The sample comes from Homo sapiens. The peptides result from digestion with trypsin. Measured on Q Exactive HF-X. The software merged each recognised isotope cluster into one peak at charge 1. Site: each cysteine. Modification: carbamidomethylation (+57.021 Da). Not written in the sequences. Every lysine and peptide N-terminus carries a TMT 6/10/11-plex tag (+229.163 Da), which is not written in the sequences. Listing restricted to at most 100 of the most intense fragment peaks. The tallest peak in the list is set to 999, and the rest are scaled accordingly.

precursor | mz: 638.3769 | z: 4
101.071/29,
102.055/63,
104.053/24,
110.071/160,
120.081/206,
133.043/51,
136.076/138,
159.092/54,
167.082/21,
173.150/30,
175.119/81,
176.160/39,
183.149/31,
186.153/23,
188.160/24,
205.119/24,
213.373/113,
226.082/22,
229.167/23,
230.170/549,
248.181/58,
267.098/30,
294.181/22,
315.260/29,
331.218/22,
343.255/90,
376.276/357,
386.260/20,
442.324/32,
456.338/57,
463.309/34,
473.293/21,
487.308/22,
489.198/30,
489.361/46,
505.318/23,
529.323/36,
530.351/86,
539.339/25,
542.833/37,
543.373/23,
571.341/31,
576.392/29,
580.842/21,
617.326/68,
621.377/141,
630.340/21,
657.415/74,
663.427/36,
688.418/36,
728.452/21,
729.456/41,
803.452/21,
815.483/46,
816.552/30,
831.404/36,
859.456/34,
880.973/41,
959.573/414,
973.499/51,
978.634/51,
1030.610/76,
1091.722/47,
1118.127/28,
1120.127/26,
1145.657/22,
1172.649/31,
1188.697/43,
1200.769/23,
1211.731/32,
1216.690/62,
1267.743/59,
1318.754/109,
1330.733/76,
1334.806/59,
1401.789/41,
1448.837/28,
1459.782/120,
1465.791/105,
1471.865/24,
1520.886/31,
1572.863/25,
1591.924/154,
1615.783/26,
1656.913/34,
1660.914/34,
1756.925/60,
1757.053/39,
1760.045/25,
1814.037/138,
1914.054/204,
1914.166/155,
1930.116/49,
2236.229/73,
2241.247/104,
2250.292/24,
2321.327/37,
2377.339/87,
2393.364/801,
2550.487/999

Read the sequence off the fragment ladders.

The uncharged mass of the precursor at m/z 638.3769 (4+) is 2549.478 Da.

y ladder (C-terminus first), start = water + proton (19.018):
y1 376.276: +357.258 = K(+229.16)
y2 463.309: +87.033 = S
y4 621.377: +158.068 = a mass that would fit A + S, or G + T
y5 978.634: +357.257 = K(+229.16)
y6 1091.722: +113.088 = L/I
y8 1334.806: +243.084 = a mass that would fit D + Q, or E + N, or G + W
y9 1520.886: +186.080 = W
y10 1591.924: +71.038 = A
y 2250.292: +658.368 = an open gap
From the last y ion up to MH+: 300.19 = A with the terminal +229.16

b ladder (N-terminus first), start = proton (1.007):
b 959.573: +958.566 = an open gap
b 1030.610: +71.037 = A
b 1216.690: +186.080 = W
b 1330.733: +114.043 = N
b 1459.782: +129.049 = E
b 1572.863: +113.081 = L/I
b 1930.116: +357.253 = K(+229.16)

Partial sequence: A<658.368>AWNELK<158.068>SK. Leu and Ile weigh the same, so both are written L.

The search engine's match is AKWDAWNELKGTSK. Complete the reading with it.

658.368: K[TMT6plex]WD, 658.364 by calculation
158.068: GT, 158.069 by calculation
Its calculated mass is 2549.478 Da, and the precursor gives 2549.478.

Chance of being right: 99%
Fragment matches: y1 +K at 376.28, y2 +S at 463.31, y4 +GT at 621.38, y5 +K at 978.63, y6 +L at 1091.72, y8 +NE at 1334.81, y9 +W at 1520.89, y10 +A at 1591.92, y13 +KWD at 2250.29, b4 at 959.57, b5 +A at 1030.61, b6 +W at 1216.69, b7 +N at 1330.73, b8 +E at 1459.78, b9 +L at 1572.86, b10 +K at 1930.12, a3 at 816.55, a6 at 1188.70, parent at 2550.49, int(ELKG) at 657.42, immonium E at 102.06, immonium W at 159.09, intact tag at 230.17